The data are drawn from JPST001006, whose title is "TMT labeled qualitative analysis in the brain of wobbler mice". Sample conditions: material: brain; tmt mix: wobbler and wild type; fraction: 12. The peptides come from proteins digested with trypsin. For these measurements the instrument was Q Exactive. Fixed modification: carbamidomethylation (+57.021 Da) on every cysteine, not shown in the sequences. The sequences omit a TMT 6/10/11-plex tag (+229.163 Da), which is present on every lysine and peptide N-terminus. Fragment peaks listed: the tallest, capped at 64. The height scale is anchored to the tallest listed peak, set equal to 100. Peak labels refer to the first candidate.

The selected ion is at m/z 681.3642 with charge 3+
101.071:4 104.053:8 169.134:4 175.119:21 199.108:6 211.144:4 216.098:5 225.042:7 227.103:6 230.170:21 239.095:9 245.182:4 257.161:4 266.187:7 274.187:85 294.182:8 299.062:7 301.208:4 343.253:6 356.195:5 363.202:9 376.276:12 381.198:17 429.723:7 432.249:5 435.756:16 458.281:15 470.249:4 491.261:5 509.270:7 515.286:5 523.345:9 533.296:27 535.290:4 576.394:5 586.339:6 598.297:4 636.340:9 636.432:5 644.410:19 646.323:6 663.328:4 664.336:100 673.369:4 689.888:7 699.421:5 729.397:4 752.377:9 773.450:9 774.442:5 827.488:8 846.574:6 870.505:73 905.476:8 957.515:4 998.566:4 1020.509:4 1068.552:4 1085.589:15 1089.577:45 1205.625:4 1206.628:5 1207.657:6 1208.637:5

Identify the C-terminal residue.
Arginine [R].

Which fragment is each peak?
y1 +R 175.12
y6 644.41
y7 +E 773.45
y8 +P 870.51
y8++ 435.76
y9 +Q 998.57
y10 +S 1085.59
y13++ +PPV 689.89
b1 +A 301.21
b2 +M 432.25
b3 +T 533.30
b4 +M 664.34
b7 +PPV 957.52
b3-H2O 515.29
b4-H2O 646.32
a4 636.34
internal PE-CO 199.11
internal SQ 216.10
internal PE 227.10
internal PPV 294.18
internal PPVSQ 509.27
immonium Q 101.07
immonium M 104.05
intact tag 230.17

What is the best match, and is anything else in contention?
AMTMPPVSQPEGSIVLR
Match probability: 0.90
Probable second peptide in the scan: LDQLQFDVR, 2+, precursor 681.88. Ions: y2 274.19, b2 458.28, b3 586.34, b4 699.42, b5 827.49, y8 1020.51, b7 1089.58